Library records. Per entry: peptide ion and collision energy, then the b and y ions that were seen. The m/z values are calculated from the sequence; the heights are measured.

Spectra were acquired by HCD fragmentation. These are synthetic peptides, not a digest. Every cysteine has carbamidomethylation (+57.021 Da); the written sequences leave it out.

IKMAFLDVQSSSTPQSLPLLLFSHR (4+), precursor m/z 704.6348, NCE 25
175.119 18 y1
242.186 31 b2
273.643 5 y4++
312.178 7 y2
330.185 5 y5++
373.227 9 b3
399.210 25 y3
410.225 25 b7++
444.264 12 b4
459.760 22 b8++
469.942 98 y12+++
491.795 38 y8++
503.624 19 y13+++
523.789 34 b9++
546.278 48 y4
548.337 5 y9++
567.305 24 b10++
590.656 5 y16+++
591.332 46 b5
591.853 13 y10++
610.821 5 b11++
633.343 30 y17+++
654.337 8 b12++
655.883 13 y11++
659.362 41 y5
704.409 1000 y12++
704.416 1000 b6
704.708 103 y19+++
742.402 8 y20+++
754.933 70 y13++
772.446 13 y6
791.425 14 y21+++
798.449 99 y14++
819.443 84 b7
841.965 93 y15++
885.481 223 y16++
901.483 12 y24+++
918.512 67 b8
949.510 41 y17++
982.583 86 y8
1046.570 22 b9
1095.667 8 y9
1182.699 15 y10
1408.714 7 b13

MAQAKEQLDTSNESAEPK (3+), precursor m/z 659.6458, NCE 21
147.113 7 y1
203.085 17 b2
244.166 25 y2
331.143 11 b3
373.208 6 y3
394.192 5 b7++
402.181 6 b4
431.201 5 y8++
450.734 11 b8++
481.725 8 y9++
508.247 22 b9++
531.277 13 y5
558.771 20 b10++
595.780 6 y11++
659.318 329 b6
659.810 651 y12++
660.320 1000 y6
723.830 11 b13++
774.363 19 y7
787.377 11 b7
788.378 13 y14++
823.897 27 y15++
861.395 23 y8
867.386 13 b16++
887.926 41 y16++
923.445 20 y17++
962.443 25 y9
1015.488 8 b9
1077.469 19 y10

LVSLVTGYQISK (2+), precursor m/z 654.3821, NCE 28
147.113 125 y1
213.160 602 b2
234.145 109 y2
300.192 355 b3
347.229 70 y3
413.276 207 b4
448.248 58 y8++
475.287 49 y4
512.344 88 b5
548.306 63 y10++
638.351 108 y5
695.372 433 y6
796.420 1000 y7
895.488 683 y8
1008.572 168 y9
1095.604 979 y10
1194.673 49 y11

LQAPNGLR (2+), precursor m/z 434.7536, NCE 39
175.119 913 y1
242.150 509 b2
278.664 166 y5++
313.187 60 b3
345.224 94 y3
459.267 116 y4
556.320 865 y5
627.357 1000 y6
755.416 176 y7

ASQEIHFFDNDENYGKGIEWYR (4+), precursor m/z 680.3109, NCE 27
159.076 360 b2
175.119 213 y1
524.262 153 y3
586.298 75 y9++
595.267 323 b10++
643.320 401 y10++
653.304 252 y4
666.321 248 b6
730.661 241 y17+++
811.370 545 y19+++
822.376 252 y13++
823.410 400 y6
848.708 1000 b21+++
854.056 543 y20+++
879.890 239 y14++
883.066 729 y21+++
953.424 236 y15++
1008.526 151 y8
1026.958 198 y16++
1095.487 128 y17++
1189.527 315 b10

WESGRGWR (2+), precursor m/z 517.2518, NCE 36
175.119 698 y1
287.664 34 y4++
316.129 138 b2
316.175 71 y5++
359.691 1000 y6++
361.198 37 y2
403.161 19 b3
418.220 301 y3
424.212 168 y7++
616.284 36 b5
673.305 108 b6
718.374 130 y6
847.417 98 y7
859.385 122 b7

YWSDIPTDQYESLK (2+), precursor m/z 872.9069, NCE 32
147.113 24 y1
260.197 13 y2
347.229 62 y3
350.150 445 b2
437.182 48 b3
476.271 74 y4
540.764 66 y9++
552.209 228 b4
597.306 4 y10++
639.335 88 y5
665.293 43 b5
767.393 97 y6
791.375 3 y13++
882.420 50 y7
983.468 51 y8
1080.521 1000 y9
1193.605 87 y10
1308.632 53 y11
1395.664 229 y12
1581.743 3 y13

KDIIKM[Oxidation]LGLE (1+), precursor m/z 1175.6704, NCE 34
148.060 62 y1
244.129 404 b2
357.213 666 b3
470.297 958 b4
578.285 84 y5
598.392 1000 b5
706.380 548 y6
745.428 325 b6
819.464 150 y7
858.512 534 b7
915.533 256 b8
1028.617 519 b9

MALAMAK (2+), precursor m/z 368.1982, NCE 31
147.113 325 y1
203.085 521 b2
218.150 641 y2
267.159 12 y5++
316.169 276 b3
349.190 534 y3
387.206 215 b4
420.228 620 y4
533.312 758 y5
604.349 1000 y6

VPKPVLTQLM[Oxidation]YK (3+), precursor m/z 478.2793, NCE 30
147.113 137 y1
197.128 362 b2
285.651 35 y4++
310.176 303 y2
317.718 61 b6++
325.223 131 b3
349.681 25 y5++
368.242 23 b7++
400.205 119 y6++
422.276 81 b4
457.212 398 y3
521.345 463 b5
554.807 508 y9++
570.296 937 y4
618.855 262 y10++
667.381 392 y11++
698.354 556 y5
799.402 744 y6
863.535 67 b8
912.486 258 y7
1011.554 59 y8
1108.607 1000 y9

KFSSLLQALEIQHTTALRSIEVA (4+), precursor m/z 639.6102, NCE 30
189.123 152 y2
338.705 86 b6++
402.734 121 b7++
438.253 92 b8++
450.235 38 b4
559.316 46 b10++
563.319 504 b5
599.333 52 y11++
627.346 47 y17+++
628.019 40 b17+++
663.362 74 y12++
674.383 51 y6
676.403 355 b6
709.064 59 b19+++
719.904 168 y13++
746.758 64 b20+++
748.417 48 b13++
784.426 691 y14++
789.773 1000 b21+++
804.461 157 b7
822.795 405 b22+++
840.968 352 y15++
849.465 121 b15++
875.499 177 b8
876.486 586 y16++
940.515 140 y17++
941.525 65 b17++
959.552 56 y9
1060.600 83 y10
1184.155 70 b21++
1197.659 73 y11

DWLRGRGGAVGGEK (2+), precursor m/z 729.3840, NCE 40
147.113 586 y1
276.155 101 y2
302.114 510 b2
333.177 198 y3
390.198 614 y4
415.198 39 b3
449.736 30 b8++
485.254 72 b9++
489.267 144 y5
522.289 38 y11++
534.789 34 b10++
560.304 51 y6
563.299 39 b11++
571.299 140 b4
578.831 51 y12++
591.810 70 b12++
617.325 45 y7
656.331 212 b13++
671.871 1000 y13++
674.347 135 y8
887.469 182 y10

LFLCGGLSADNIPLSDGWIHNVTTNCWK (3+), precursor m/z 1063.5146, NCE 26
147.113 26 y1
247.115 30 y3++
261.160 337 b2
374.244 117 b3
534.274 40 b4
580.269 33 y9++
648.317 47 b6
758.362 56 y12++
761.401 111 b7
809.361 50 y6
859.391 61 y14++
908.429 34 y7
964.460 1000 y16++
1021.002 39 y17++
1022.472 134 y8
1078.023 134 y18++
1135.537 145 y19++
1159.531 123 y9
1171.055 212 y20++
1214.571 686 y21++
1261.625 44 b12
1271.113 150 y22++
1299.624 163 y23++
1328.135 533 y24++
1408.150 312 y25++
1464.692 123 y26++
1515.716 61 y12
1927.912 131 y16

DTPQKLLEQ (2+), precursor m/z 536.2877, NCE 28
147.076 58 y1
217.082 180 b2
276.119 23 y2
389.203 9 y3
428.250 1000 y7++
442.193 9 b4
463.253 5 b8++
478.774 8 y8++
570.288 10 b5
630.382 63 y5
683.372 40 b6
758.441 41 y6
796.456 42 b7
855.493 213 y7
925.499 48 b8